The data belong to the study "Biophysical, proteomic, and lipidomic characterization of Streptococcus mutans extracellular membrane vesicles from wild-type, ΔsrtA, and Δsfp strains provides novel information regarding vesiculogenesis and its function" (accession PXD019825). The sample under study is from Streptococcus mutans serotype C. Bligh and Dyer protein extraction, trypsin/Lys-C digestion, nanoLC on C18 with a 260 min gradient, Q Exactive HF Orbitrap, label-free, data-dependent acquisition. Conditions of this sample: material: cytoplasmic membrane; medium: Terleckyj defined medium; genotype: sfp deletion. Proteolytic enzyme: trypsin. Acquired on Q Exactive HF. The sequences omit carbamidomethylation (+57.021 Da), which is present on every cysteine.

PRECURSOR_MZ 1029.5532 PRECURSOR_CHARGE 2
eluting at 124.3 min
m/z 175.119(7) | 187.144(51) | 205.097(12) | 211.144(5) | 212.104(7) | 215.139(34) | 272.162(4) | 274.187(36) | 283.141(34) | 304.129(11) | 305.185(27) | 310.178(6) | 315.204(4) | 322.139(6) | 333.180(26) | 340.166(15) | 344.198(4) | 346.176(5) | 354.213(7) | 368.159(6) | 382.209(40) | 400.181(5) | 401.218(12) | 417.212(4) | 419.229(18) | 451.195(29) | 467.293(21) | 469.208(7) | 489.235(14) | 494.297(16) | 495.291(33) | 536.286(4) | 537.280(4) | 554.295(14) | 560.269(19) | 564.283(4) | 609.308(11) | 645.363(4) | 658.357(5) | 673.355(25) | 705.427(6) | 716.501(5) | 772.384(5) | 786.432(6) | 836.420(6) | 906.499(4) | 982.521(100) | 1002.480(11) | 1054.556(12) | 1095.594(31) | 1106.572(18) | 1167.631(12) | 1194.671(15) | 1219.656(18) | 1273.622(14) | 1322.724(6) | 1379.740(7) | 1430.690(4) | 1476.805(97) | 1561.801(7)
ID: TIFGYPGGAVLPLYDAIYK [99%]
Modifications: none
Molecular formula: C101H148N20O26
Calculated mass: 2057.0874 Da
Precursor mass error: +2.2 ppm
Intensity explained: 61%
Cleavages seen: 11 of 18
Taxon: Streptococcus mutans
Measured neutral mass: 2057.092 Da
Order not shown by the fragments: T1-I2, F3-G4, G8-A9, P12-L13, Y14-D15, A16-I17, Y18-K19
Explained peaks:
310.178 y2
494.297 y4
772.384 y6
982.521 y8
1095.594 y9
1194.671 y10
1322.724 y12
1379.740 y13
1476.805 y14
215.139 b2
419.229 b4
344.198 b3-H2O
401.218 b4-H2O
564.283 b5-H2O
187.144 a2
205.097 internal-FG
211.144 internal-LP
212.104 internal-PGG
283.141 internal-PGGA
368.159 internal-FGY
382.209 internal-PGGAV
489.235 internal-PLYD
495.291 internal-PGGAVL
560.269 internal-PLYDA
673.355 internal-PLYDAI